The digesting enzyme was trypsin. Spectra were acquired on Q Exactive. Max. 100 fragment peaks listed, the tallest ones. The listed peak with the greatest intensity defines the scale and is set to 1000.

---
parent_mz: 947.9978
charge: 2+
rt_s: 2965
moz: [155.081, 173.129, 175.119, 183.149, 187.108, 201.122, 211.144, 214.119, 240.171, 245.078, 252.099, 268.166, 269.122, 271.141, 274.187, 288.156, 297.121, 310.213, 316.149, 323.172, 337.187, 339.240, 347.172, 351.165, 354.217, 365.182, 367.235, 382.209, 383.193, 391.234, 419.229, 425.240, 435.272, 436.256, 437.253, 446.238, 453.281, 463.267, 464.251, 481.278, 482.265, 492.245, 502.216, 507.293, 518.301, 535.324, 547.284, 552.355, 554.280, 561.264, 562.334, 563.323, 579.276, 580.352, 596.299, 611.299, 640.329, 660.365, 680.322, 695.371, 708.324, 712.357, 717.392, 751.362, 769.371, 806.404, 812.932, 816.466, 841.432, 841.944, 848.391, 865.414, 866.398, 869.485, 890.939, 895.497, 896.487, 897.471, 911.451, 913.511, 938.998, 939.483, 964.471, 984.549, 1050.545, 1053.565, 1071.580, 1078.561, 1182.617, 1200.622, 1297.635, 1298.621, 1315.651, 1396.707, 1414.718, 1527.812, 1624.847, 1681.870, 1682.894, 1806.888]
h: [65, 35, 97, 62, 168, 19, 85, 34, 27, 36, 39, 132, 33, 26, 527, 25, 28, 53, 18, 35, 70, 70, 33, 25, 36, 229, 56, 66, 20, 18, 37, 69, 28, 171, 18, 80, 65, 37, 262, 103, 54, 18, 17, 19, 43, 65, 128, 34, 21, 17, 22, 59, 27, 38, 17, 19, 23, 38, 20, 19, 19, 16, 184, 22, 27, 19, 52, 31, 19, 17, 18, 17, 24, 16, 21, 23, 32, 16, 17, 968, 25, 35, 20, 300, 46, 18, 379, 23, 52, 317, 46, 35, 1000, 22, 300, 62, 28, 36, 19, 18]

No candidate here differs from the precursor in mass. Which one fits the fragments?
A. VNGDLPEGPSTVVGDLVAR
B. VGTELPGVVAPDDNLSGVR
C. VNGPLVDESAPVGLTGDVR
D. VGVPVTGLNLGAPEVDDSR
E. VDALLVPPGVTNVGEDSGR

Answer: C

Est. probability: 99%
Peak identities: 175.119 [y1]; 274.187 [y2]; 446.238 [y4]; 547.284 [y5]; 660.365 [y6]; 717.392 [y7]; 816.466 [y8]; 913.511 [y9]; 984.549 [y10]; 1071.580 [y11]; 1200.622 [y12]; 1315.651 [y13]; 1414.718 [y14]; 1527.812 [y15]; 1624.847 [y16]; 812.932 [y16^2]; 1681.870 [y17]; 214.119 [b2]; 271.141 [b3]; 481.278 [b5]; 580.352 [b6]; 695.371 [b7]; 911.451 [b9]; 895.497 [y9-H2O]; 896.487 [y9-NH3]; 1053.565 [y11-H2O]; 1182.617 [y12-H2O]; 1297.635 [y13-H2O]; 1298.621 [y13-NH3]; 1396.707 [y14-H2O]; 351.165 [b4-NH3]; 463.267 [b5-H2O]; 464.251 [b5-NH3]; 562.334 [b6-H2O]; 563.323 [b6-NH3]; 806.404 [b8-H2O]; 964.471 [b10-H2O]; 453.281 [a5]; 552.355 [a6]; 938.998 [parent-H2O^2]; 939.483 [parent-NH3^2]; 155.081 [int. GP]; 183.149 [int. PL-CO]; 211.144 [int. PL]; 245.078 [int. DE]; 268.166 [int. GPL]; 310.213 [int. PLV]; 367.235 [int. GPLV]; 382.209 [int. NGPL]; 425.240 [int. PLVD]; 554.280 [int. PLVDE]